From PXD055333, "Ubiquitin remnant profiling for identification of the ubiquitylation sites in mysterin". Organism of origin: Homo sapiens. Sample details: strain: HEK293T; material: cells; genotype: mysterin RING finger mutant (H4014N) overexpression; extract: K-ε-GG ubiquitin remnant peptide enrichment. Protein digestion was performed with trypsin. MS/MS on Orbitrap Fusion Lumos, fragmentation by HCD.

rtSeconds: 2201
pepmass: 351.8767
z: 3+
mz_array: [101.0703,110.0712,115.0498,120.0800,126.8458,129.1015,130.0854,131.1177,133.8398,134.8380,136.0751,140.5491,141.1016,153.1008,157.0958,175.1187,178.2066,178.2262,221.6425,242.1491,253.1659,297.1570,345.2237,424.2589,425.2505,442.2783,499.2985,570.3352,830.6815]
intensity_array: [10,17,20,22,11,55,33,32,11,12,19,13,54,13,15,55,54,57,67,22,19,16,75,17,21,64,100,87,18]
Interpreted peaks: imm. Q 101.0703, y1 175.1187, y4^2+ 221.6425, b2 242.1491, y3 345.2237, y4-17 425.2505, y4 442.2783, y5 499.2985, y6 570.3352
Proposed peptide: LQK(gg)AGPGLR (confidence 99%)
Modifications: a diglycine remnant of ubiquitin on K3
Formula: C45H80N16O13
Calculated mass: 1052.6091 Da
Precursor error: -0.8 ppm
Matched intensity: 50%
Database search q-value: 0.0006
Source protein: Methyltransferase-like protein 25B (METTL25B, Q96FB5)
Location: 329-337